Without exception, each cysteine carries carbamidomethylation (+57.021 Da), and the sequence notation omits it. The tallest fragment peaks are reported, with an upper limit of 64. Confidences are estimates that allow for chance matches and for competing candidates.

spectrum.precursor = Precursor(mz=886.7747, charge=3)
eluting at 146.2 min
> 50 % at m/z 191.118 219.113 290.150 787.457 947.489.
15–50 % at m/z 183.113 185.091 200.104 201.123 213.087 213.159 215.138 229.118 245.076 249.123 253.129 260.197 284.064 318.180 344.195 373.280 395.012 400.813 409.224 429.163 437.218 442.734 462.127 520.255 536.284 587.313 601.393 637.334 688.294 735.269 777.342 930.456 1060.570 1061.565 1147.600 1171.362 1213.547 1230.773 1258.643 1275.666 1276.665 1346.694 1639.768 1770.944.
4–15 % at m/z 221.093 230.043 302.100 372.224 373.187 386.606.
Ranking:
* AFAFVTFADDQVAQSLCGEDLIIK: 99%
Mods: only the fixed ones
Chemical formula: C120H184N28O38S
Calculated mass: 2657.3047 Da
Error: -0.9 ppm
Bond coverage: 15 of 23
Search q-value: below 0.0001
Neutral mass: 2657.302 Da
Order not shown by the fragments: A1-F2, F7-Q11, G18-E19, D20-L21, I23-K24
Ions assigned:
m/z 183.113: int(VT-H2O)
m/z 191.118: a2
m/z 200.104: int(AQ)
m/z 201.123: int(VT)
m/z 219.113: b2
m/z 229.118: int(DL)
m/z 245.076: int(ED)
m/z 249.123: int(TF)
m/z 260.197: y2
m/z 290.150: b3
m/z 302.100: int(ADD)
m/z 318.180: int(AFV)
m/z 373.280: y3
m/z 409.224: a4
m/z 437.218: b4
m/z 462.127: int(CGED)
m/z 536.284: b5
m/z 601.393: y5
m/z 637.334: b6
m/z 787.457: y7
m/z 930.456: y8-NH3
m/z 947.489: y8
m/z 1060.570: y9
m/z 1061.565: y9+i
m/z 1147.600: y10
m/z 1213.547: b11
m/z 1258.643: y11-NH3
m/z 1275.666: y11
m/z 1276.665: y11+i
m/z 1346.694: y12

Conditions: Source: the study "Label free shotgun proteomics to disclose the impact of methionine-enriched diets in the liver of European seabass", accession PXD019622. This one is from Dicentrarchus labrax. Proteins were cut into peptides with trypsin. The peptides were measured on Q Exactive.